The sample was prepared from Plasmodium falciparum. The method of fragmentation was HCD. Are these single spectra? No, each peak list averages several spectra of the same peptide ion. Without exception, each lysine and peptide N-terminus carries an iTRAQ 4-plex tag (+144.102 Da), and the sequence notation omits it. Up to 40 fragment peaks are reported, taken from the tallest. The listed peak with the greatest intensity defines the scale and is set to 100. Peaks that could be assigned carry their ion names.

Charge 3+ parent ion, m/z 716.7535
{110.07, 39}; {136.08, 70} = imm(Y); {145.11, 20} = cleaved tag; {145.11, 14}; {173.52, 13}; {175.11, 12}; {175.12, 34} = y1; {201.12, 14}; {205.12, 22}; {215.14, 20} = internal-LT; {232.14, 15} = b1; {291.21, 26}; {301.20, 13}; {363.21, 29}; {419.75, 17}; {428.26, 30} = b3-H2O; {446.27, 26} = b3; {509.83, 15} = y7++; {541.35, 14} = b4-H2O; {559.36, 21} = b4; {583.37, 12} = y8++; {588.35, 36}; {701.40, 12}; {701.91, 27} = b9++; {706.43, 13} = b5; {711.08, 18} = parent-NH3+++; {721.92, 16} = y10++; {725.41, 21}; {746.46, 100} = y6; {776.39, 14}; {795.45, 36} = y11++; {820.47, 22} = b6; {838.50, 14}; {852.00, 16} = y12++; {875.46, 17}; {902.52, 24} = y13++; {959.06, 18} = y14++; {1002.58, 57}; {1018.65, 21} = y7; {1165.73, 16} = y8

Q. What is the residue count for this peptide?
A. Its length is 15 residues.

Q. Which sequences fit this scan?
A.
  SLTIFNYFKPLLTFR (almost certain)

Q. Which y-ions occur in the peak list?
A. y1, y6, y7, y8, y10, y11, y12, y13 and y14.